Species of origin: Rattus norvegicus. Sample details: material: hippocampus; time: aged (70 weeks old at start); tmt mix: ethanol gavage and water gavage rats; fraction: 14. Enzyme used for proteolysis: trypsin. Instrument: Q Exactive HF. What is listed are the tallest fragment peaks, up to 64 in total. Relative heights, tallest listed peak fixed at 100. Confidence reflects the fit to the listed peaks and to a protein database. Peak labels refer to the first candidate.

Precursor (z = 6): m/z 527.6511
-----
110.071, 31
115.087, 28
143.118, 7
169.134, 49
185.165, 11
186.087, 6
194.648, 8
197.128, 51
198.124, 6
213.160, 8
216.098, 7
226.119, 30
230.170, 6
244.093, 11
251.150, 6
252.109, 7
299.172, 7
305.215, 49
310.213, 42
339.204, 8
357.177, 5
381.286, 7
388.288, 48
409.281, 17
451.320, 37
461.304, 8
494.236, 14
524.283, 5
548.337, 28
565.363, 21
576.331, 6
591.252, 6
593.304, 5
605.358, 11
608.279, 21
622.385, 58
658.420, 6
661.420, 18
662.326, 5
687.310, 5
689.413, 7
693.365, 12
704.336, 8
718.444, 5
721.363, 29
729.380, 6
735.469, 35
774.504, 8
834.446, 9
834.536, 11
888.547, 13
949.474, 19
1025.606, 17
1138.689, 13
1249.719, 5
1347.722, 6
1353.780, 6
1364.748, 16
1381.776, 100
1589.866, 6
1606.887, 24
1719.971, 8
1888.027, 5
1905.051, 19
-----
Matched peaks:
451.32  y(1)
565.36  y(2)
622.39  y(3)
735.47  y(4)
834.54  y(5)
244.09  b(2)
357.18  b(3)
494.24  b(4)
608.28  b(5)
721.36  b(6)
834.45  b(7)
949.47  b(8)
1381.78  b(9)
1606.89  b(11)
1719.97  b(12)
1905.05  b(14)
548.34  y(2)-NH3
605.36  y(3)-NH3
718.44  y(4)-NH3
591.25  b(5)-NH3
704.34  b(6)-NH3
1364.75  b(9)-NH3
1589.87  b(11)-NH3
1888.03  b(14)-NH3
216.10  a(2)
693.37  a(6)
1353.78  a(9)
169.13  PV-CO internal
185.17  VL-CO internal
186.09  QG internal
197.13  PV internal
198.12  PQ-CO internal
213.16  VL internal
226.12  PQ internal
251.15  LH internal
252.11  HN internal
299.17  LQG internal
310.21  IPV internal
339.20  PQL internal
409.28  PVLV internal
524.28  PQLQG internal
658.42  K(tmtpro)PQ internal
661.42  LDK(tmtpro) internal
774.50  LLDK(tmtpro) internal
110.07  imm H
305.22  tag ion
Leading candidate: NELHNLLDK(tmtpro)PQLQGIPVLVLGNK(tmtpro) - confident
Elemental formula: C131[13C]14H244N34[15N]4O39 | Calculated monoisotopic mass: 3159.8629 Da | Precursor mass error: +0.0 ppm | Intensity explained: 82% | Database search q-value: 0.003 | Observed mass: 3159.863 Da | Order not shown by the fragments: N1-E2, P10-Q11, Q13-G14, I15-L18